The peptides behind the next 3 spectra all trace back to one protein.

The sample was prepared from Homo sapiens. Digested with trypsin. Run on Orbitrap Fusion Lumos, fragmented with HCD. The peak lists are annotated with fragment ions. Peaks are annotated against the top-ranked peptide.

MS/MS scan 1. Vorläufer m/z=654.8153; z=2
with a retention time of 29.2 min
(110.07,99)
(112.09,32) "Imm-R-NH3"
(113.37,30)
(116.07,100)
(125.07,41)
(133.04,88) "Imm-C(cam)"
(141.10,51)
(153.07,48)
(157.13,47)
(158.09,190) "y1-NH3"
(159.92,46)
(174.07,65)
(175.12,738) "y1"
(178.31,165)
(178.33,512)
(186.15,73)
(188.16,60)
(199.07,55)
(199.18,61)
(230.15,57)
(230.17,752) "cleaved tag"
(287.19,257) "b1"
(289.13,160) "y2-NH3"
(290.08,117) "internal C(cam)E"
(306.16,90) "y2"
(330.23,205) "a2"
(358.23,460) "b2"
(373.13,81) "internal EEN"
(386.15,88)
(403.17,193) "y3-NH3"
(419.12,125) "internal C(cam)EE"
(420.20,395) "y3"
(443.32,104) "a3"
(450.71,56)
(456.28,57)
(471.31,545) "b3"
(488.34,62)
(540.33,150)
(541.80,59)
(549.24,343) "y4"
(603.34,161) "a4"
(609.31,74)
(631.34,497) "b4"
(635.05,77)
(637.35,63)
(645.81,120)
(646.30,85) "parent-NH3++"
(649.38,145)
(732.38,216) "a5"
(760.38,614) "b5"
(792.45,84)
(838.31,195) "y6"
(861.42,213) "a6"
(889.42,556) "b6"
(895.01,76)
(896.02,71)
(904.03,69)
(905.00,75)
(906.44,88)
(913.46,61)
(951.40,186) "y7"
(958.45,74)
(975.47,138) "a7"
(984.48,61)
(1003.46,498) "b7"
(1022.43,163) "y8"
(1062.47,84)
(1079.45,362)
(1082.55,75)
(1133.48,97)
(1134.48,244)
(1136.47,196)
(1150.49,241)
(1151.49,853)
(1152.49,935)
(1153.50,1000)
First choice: (tmt)-GALC(cam)EENMR
Probability correct: 0.99

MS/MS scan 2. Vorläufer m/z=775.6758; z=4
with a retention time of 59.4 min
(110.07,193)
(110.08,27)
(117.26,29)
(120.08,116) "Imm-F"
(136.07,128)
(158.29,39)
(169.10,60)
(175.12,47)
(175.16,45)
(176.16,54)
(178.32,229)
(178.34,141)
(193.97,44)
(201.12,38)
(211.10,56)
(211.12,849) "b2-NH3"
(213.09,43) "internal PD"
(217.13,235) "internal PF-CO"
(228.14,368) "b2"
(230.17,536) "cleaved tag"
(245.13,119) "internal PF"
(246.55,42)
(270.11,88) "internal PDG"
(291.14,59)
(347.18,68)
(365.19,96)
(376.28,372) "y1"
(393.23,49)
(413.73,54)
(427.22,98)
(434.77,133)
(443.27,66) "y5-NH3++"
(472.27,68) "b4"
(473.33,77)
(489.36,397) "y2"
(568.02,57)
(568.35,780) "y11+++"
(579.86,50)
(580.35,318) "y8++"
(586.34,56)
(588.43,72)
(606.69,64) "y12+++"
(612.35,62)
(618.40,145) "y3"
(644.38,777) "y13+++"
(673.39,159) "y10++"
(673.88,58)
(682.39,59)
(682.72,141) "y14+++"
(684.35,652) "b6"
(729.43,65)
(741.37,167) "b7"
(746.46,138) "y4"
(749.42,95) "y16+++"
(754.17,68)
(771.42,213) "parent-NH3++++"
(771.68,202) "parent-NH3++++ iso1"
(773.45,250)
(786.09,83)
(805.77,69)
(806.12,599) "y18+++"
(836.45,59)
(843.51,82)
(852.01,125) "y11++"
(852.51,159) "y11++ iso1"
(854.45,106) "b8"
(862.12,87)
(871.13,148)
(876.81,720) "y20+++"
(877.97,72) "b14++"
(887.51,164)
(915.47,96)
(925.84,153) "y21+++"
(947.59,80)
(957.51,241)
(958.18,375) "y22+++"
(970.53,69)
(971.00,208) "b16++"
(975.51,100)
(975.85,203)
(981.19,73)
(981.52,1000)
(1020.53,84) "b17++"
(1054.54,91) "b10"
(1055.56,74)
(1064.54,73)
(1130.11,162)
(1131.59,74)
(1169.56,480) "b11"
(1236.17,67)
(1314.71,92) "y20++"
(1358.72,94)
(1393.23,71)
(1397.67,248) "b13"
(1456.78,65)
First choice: ARPFPDGLAEDIDK(tmt)GEVSARQELK(tmt)
Probability correct: 0.99

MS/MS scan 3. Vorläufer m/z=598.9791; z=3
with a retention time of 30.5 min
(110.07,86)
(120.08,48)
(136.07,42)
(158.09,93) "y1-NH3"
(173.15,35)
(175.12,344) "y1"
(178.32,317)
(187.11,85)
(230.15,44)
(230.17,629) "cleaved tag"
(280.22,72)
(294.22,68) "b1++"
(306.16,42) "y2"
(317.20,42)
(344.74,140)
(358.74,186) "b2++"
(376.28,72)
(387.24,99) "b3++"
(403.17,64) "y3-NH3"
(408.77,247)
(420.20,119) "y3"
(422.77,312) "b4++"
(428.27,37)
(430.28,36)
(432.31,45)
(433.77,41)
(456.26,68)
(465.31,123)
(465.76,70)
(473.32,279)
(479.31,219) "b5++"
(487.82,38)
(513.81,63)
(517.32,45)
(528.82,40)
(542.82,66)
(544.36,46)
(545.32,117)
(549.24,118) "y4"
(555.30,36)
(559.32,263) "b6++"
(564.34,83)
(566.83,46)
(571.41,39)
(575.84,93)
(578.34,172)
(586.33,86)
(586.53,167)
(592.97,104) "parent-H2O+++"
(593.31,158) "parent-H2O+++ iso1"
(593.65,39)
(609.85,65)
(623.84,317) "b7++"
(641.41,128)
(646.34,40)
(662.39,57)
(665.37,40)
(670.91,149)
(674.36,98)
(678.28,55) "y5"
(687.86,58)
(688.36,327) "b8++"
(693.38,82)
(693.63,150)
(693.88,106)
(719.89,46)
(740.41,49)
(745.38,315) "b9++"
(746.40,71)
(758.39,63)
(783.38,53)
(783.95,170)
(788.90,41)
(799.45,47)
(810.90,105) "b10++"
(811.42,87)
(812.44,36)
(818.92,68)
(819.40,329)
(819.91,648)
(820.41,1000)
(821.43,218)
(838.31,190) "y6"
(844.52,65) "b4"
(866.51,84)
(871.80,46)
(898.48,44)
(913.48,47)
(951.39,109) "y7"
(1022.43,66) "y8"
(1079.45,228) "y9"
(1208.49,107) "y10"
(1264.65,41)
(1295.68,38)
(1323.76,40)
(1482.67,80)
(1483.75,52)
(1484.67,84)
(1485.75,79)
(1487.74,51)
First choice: (tmt)-K(tmt)EGALC(cam)EENMR
Probability correct: 0.99

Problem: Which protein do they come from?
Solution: Elongation factor 2 (EEF2, P13639).

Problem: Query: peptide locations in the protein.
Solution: ARPFPDGLAEDIDKGEVSARQELK (606-629), KEGALCEENMR (688-698), GALCEENMR (690-698).

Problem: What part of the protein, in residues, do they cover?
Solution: 35 of 858 residues covered (4%).